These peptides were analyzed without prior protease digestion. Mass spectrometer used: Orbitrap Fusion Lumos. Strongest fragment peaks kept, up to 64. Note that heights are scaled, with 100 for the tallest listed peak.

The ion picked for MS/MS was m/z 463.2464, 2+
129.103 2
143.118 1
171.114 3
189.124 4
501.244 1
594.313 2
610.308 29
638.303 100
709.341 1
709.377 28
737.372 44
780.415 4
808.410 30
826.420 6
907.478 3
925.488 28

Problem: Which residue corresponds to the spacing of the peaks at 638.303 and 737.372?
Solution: Here the gap is 99.069, a match for valine (V) with its residue mass of 99.068.

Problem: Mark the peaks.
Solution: y2-H2O = 171.114, y2 = 189.124, b5 = 501.244, a6 = 610.308, b6 = 638.303, a7 = 709.377, b7 = 737.372, a8 = 780.415, b8 = 808.410, precursor = 925.488

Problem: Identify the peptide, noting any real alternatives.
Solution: {"AERSGHVAV": 0.99}

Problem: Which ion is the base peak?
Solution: The signal at m/z 638.303 corresponds to b6, namely the first 6 residues (AERSGH), charge 1+.

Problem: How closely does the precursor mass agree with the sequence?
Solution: The calculated m/z comes out at 463.2461, for an error of +0.6 ppm.

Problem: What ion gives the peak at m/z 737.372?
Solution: The ion observed at m/z 737.372 is b7. It represents the first 7 residues (AERSGHV), charge 1+.

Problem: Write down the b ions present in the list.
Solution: b5, b6, b7 and b8.